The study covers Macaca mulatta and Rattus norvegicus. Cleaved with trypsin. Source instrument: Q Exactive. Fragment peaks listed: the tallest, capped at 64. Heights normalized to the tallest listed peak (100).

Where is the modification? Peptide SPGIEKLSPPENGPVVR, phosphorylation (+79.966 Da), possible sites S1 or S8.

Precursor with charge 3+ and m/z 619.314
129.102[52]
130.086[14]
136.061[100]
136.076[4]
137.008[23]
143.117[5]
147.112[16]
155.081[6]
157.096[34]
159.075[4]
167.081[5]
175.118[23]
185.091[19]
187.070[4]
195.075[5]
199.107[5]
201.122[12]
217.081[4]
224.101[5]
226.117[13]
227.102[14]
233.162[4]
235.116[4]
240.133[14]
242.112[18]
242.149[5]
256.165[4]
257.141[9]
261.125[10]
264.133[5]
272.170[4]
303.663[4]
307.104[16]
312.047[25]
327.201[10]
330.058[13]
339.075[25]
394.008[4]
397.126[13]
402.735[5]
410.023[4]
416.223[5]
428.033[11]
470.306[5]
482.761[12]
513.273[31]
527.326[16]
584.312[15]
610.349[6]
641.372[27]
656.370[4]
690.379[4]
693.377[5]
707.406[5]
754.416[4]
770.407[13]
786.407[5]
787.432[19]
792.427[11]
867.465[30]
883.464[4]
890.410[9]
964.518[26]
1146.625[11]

The site is S8, and the peptide is written SPGIEKLS[+79.9663]PPENGPVVR. Fits S8, not S1: b2 at 185.091 and b3 at 242.112.

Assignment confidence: almost certain, 99%
Peak annotations: 157.096 -> a2, 167.081 -> b2-H2O, 175.118 -> y1, 185.091 -> b2, 224.101 -> b3-H2O, 242.112 -> b3, 470.306 -> y4, 482.761 -> y9++, 527.326 -> y5, 641.372 -> y6, 707.406 -> b7-H2O, 770.407 -> y7, 787.432 -> y15-H3PO4++, 792.427 -> b16-H3PO4++, 867.465 -> y8, 964.518 -> y9, 1146.625 -> y11-H3PO4